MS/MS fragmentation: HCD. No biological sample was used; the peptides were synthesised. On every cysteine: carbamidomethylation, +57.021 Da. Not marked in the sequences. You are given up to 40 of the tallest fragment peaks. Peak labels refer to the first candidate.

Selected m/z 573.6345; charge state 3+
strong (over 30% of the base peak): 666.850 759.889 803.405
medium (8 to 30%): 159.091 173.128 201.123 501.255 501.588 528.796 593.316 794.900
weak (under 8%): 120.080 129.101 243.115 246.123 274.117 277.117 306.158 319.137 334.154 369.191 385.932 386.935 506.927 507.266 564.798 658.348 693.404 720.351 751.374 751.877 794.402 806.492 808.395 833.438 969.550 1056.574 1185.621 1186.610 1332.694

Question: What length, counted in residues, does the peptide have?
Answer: Number of residues: 13.

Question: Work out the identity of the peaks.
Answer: y5+ (693.404), y6+ +L (806.492), y7+ +Y (969.550), y8+ +S (1056.574), y8++ (528.796), y9+ +E (1185.621), y9++ (593.316), y10+ +F (1332.694), y10++ (666.850), y11++ +W (759.889), y11+++ (506.927), y12++ +S (803.405), b2+ +IS (201.123), y1-H2O+ (129.101), y11-NH3++ (751.374), y12-H2O++ (794.402), b3-H2O+ (369.191), a2+ (173.128), int(SW-CO) (246.123), int(SW) (274.117), int(FE) (277.117), int(WF-CO) (306.158), int(WF) (334.154), imm(F) (120.080), imm(W) (159.091), y11+++ isotope (507.266), y11-NH3++ isotope (751.877), y12-H2O++ isotope (794.900)

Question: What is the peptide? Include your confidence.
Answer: ISWFESYLNYLRK (0.99)